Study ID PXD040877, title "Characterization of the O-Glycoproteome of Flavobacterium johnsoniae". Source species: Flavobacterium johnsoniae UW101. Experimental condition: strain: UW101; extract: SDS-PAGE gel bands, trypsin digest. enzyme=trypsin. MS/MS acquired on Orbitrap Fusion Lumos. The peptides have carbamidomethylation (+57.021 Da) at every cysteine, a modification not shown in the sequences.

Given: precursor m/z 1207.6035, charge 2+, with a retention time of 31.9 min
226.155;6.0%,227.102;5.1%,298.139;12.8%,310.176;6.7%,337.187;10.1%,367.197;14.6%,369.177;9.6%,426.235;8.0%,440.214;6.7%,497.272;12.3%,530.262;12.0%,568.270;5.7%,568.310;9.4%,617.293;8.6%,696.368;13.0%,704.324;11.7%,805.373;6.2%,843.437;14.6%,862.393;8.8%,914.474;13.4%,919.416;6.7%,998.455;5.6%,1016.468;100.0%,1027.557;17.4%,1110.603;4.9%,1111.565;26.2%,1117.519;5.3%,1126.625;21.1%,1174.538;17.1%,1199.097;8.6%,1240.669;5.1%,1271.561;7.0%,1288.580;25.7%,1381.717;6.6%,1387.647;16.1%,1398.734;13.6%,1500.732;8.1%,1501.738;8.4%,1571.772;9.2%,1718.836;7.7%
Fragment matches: 226.16: b2, 227.10: internal PE, 298.14: internal PEA, 310.18: y2, 337.19: b3-H2O, 367.20: y3, 369.18: internal PEAA, 426.24: b4, 440.21: internal PEAAA, 497.27: b5, 530.26: y4, 568.27: internal PEAAAQ, 568.31: b6, 617.29: y5, 696.37: b7, 704.32: y6, 805.37: y7, 843.44: b8, 862.39: y8, 914.47: b9, 919.42: y9, 998.46: y10-H2O, 1016.47: y10, 1027.56: b10, 1117.52: y11, 1126.63: b11, 1174.54: y12, 1199.10: p-NH3^2+, 1240.67: b12, 1271.56: y13-NH3, 1288.58: y13, 1381.72: b14-NH3, 1387.65: y14, 1398.73: b14, 1500.73: y15, 1501.74: y15 isotope, 1571.77: y16, 1718.84: y17
Top hit: KPEAAAQFALVNGTPGGTSSYGYK
Posterior probability: 0.99
Could also be: none in contention
Calculated monoisotopic mass: 2413.1914 Da; Precursor mass error: +0.4 ppm; Matched intensity: 94%; Bond coverage: 20 of 23; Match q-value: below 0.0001; Precursor neutral mass: 2413.192 Da; Residues the ladder does not order: K1-P2, E3-A4, Y23-K24